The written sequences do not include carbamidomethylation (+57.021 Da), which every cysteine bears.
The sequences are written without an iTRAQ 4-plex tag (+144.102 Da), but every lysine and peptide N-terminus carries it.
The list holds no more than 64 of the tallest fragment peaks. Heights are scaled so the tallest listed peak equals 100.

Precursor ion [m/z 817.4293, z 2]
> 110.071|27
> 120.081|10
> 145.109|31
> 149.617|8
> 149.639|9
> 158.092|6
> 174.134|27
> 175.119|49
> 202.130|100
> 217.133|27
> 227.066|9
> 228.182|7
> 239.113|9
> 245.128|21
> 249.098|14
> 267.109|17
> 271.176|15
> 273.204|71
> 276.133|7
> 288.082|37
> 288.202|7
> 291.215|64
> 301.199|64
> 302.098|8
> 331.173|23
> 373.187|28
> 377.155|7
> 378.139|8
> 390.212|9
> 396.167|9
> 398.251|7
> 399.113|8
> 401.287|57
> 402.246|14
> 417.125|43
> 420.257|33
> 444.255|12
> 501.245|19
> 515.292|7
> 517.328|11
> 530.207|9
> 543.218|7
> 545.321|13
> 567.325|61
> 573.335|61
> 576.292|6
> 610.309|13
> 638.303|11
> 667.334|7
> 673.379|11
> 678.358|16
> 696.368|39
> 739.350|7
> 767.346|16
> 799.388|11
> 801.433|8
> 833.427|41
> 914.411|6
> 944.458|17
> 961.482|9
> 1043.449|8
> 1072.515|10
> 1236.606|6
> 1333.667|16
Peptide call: GVPFQQHEFEK - confident
Mods: only the fixed ones; Molecular formula: C70[13C]6H112N18[15N]2O20; Calculated monoisotopic mass: 1632.8504 Da; Intensity explained: 66%; Bond coverage: 10 of 10; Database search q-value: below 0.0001; Protein: Alpha-N-acetylglucosaminidase (Naglu, O88325); Location: 687-697; Species: Mus musculus; Measured neutral mass: 1632.844 Da
Peaks accounted for: 291.215 y1 +K | 420.257 y2 +E | 567.325 y3 +F | 696.368 y4 +E | 833.427 y5 +H | 961.482 y6 +Q | 1236.606 y8 +FQ | 1333.667 y9 +P | 667.334 y9^2 | 202.130 b1 +G | 301.199 b2 +V | 398.251 b3 +P | 545.321 b4 +F | 673.379 b5 +Q | 801.433 b6 +Q | 402.246 y2-H2O | 678.358 y4-H2O | 944.458 y6-NH3 | 1072.515 y7-NH3 | 174.134 a1 | 273.204 a2 | 517.328 a4 | 217.133 int(PF-CO) | 239.113 int(HE-CO) | 245.128 int(PF) | 249.098 int(HE-H2O) | 267.109 int(HE) | 276.133 int(FQ) | 373.187 int(PFQ) | 501.245 int(PFQQ) | 543.218 int(HEFE) | 638.303 int(PFQQH) | 767.346 int(PFQQHE) | 110.071 imm(H) | 120.081 imm(F) | 145.109 cleaved tag

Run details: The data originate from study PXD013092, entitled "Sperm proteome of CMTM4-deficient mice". Species sampled: Mus musculus. The sample: material: sperm; itraq mix: Cmtm4 knockout and wild type. Proteolysis: trypsin. Recorded on Q Exactive.